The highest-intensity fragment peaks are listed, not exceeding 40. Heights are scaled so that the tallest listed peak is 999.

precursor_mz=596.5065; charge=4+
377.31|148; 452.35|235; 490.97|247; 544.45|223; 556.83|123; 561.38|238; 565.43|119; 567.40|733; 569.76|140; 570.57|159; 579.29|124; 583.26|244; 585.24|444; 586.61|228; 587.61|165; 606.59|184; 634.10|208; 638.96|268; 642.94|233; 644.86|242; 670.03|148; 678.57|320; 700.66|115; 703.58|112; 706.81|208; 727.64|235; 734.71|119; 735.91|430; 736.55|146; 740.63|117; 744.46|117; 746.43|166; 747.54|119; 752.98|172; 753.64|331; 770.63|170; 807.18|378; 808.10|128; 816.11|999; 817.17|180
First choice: QHMANEMAHYAADC[Carbamidomethyl]WDGELK[Label:13C(6)]
Assignment confidence: 0.80
Alternative assignments: none close
Observed mass: 2381.997 Da
Matched peaks: 452.35 -> y(4) | 567.40 -> y(5) | 753.64 -> y(6) | 642.94 -> b(11) 2+ | 678.57 -> b(12) 2+ | 816.11 -> b(14) 2+ | 377.31 -> y(3)-H2O or y(6) 2+ | 735.91 -> y(12) 2+ or b(13) 2+

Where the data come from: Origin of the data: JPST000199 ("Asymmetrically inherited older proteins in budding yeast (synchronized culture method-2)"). The sample is from Saccharomyces cerevisiae. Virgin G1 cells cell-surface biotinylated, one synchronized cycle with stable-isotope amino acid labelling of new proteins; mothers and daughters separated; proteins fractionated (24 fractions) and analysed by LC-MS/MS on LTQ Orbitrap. Sample conditions: run type: fraction series; material: mother cells; time: one synchronized cell cycle from virgin G1 cells; fraction: 6. The protease here was trypsin. Data acquired on LTQ Orbitrap. The fragment scans are low resolution (about ±0.5 m/z).